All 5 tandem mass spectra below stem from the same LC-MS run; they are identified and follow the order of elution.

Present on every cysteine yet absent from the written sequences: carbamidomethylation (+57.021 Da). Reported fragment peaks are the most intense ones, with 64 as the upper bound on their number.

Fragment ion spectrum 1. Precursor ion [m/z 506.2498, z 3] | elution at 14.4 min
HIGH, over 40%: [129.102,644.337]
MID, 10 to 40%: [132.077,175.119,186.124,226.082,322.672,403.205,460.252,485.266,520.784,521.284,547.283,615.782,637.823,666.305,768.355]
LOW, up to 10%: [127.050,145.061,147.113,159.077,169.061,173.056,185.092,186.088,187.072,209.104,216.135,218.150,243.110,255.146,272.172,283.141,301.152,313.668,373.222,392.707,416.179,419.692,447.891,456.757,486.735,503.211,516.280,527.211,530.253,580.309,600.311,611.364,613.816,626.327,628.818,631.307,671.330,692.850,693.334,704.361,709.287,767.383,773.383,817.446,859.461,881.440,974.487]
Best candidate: NQN(deam)GKDSKPSSTPR
Certainty: 0.99
Identified fragments:
175.12 y(1)
272.17 y(2)
373.22 y(3)
460.25 y(4)
547.28 y(5)
644.34 y(6)
322.67 y(6)^2+
859.46 y(8)
974.49 y(9)
580.31 y(11)^2+
637.82 y(12)^2+
243.11 b(2)
255.15 y(2)-NH3
530.25 y(5)-NH3
626.33 y(6)-H2O
313.67 y(6)-H2O^2+
628.82 y(12)-H2O^2+
692.85 y(13)-H2O^2+
693.33 y(13)-NH3^2+
226.08 b(2)-NH3
145.06 internal N(deam)G-CO
173.06 internal N(deam)G
185.09 internal PS
186.12 internal GK
216.14 internal SK
301.15 internal N(deam)GK
416.18 internal N(deam)GKD

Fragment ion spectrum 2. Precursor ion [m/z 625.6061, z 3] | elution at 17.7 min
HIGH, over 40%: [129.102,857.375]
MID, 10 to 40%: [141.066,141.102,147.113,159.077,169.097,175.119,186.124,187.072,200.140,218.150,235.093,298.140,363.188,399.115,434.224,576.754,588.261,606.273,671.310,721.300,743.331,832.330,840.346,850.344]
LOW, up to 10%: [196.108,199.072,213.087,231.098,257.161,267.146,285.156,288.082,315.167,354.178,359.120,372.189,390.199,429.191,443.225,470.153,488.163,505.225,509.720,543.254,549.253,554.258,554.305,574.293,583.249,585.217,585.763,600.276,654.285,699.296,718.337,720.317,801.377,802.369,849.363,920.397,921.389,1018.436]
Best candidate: ADAGKEGNNPAEN(deam)GDAKTD
Certainty: 0.99
Identified fragments:
235.09 y(2)
363.19 y(3)
434.22 y(4)
549.25 y(5)
606.27 y(6)
721.30 y(7)
850.34 y(8)
921.39 y(9)
1018.44 y(10)
509.72 y(10)^2+
187.07 b(2)
443.23 b(5)
743.33 b(8)
857.38 b(9)
429.19 b(9)^2+
588.26 y(6)-H2O
832.33 y(8)-H2O
554.26 b(6)-H2O
840.35 b(9)-NH3
159.08 a(2)
257.16 internal AGK
288.08 internal N(deam)GD
298.14 internal PAE
315.17 internal GKE
359.12 internal N(deam)GDA
372.19 internal DAGK
585.22 internal PAEN(deam)GD

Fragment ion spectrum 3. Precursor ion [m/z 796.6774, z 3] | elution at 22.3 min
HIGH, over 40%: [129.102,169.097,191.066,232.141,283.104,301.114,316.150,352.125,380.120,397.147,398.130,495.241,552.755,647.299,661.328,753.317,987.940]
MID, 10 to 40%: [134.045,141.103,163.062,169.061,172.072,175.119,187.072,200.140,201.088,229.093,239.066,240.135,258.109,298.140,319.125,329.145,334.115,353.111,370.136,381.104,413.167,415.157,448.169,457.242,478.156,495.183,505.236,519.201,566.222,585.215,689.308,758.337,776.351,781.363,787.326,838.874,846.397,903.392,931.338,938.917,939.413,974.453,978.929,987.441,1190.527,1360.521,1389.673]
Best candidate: EGNNPAEN(deam)GDAKTDQAQKAEGAGD
Certainty: 0.99
Identified fragments:
134.05 y(1)
191.07 y(2)
319.13 y(4)
448.17 y(5)
519.20 y(6)
647.30 y(7)
846.40 y(9)
974.45 y(10)
1190.53 y(12)
1389.67 y(14)
781.36 y(16)^2+
838.87 y(17)^2+
903.39 y(18)^2+
938.92 y(19)^2+
987.44 y(20)^2+
187.07 b(2)
301.11 b(3)
415.16 b(4)
758.34 y(8)-NH3
978.93 y(20)-NH3^2+
169.06 b(2)-H2O
283.10 b(3)-H2O
397.15 b(4)-H2O
398.13 b(4)-NH3
495.18 b(5)-NH3
566.22 b(6)-NH3
258.11 internal AEG
298.14 internal PAE
329.15 internal AEGA
413.17 internal PAEN(deam)
457.24 internal QKAE
585.22 internal PAEN(deam)GD
939.41 y(19)^2+ M+1
987.94 y(20)^2+ M+1

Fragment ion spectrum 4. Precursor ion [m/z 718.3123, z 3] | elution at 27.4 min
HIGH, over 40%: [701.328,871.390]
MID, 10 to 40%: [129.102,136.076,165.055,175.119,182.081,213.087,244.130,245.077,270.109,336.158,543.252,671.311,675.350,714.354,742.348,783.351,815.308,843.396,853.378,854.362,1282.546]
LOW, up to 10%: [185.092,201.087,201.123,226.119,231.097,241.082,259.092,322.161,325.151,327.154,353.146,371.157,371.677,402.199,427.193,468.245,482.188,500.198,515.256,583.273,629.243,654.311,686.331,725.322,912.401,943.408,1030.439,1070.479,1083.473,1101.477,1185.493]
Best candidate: QREEQAEPDGTEEADKSAY
Certainty: 0.99
Identified fragments:
182.08 y(1)
468.25 y(4)
583.27 y(5)
654.31 y(6)
783.35 y(7)
912.40 y(8)
1185.49 y(11)
1282.55 y(12)
543.25 b(4)
671.31 b(5)
336.16 b(5)^2+
742.35 b(6)
371.68 b(6)^2+
871.39 b(7)
1083.47 b(9)
327.15 b(5)-H2O^2+
725.32 b(6)-NH3
853.38 b(7)-H2O
854.36 b(7)-NH3
427.19 b(7)-H2O^2+
515.26 a(4)
714.35 a(6)
843.40 a(7)
185.09 internal PD-CO
201.09 internal AE
213.09 internal PD
231.10 internal TE
241.08 internal EE-H2O
244.13 internal DK
259.09 internal EE
270.11 internal PDG
371.16 internal PDGT
402.20 internal ADKS
500.20 internal PDGTE
629.24 internal PDGTEE
136.08 immonium Y

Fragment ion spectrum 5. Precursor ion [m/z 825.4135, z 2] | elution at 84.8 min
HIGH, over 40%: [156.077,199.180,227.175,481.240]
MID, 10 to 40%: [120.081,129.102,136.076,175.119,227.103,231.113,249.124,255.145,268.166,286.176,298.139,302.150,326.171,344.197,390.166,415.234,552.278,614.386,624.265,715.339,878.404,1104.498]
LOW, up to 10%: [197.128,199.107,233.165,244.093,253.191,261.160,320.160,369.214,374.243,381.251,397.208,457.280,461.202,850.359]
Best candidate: LLFTAPEYYAPEVH
Certainty: 0.99
Identified fragments:
156.08 y(1)
255.15 y(2)
481.24 y(4)
552.28 y(5)
715.34 y(6)
878.40 y(7)
1104.50 y(9)
227.18 b(2)
374.24 b(3)
457.28 b(4)-H2O
199.18 a(2)
199.11 internal PE-CO
227.10 internal PE
231.11 internal FT-H2O
233.17 internal LF-CO
249.12 internal FT
261.16 internal LF
298.14 internal APE
302.15 internal FTA-H2O
320.16 internal FTA
326.17 internal PEV
390.17 internal PEY
397.21 internal APEV
461.20 internal APEY
624.27 internal PEYYA
120.08 immonium F
136.08 immonium Y

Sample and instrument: Sampled organism(s): Homo sapiens. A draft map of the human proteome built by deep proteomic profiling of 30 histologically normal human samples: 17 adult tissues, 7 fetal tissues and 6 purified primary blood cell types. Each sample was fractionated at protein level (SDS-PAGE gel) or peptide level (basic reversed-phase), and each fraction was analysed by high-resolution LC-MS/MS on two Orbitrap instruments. For these spectra the fragmentation method was HCD.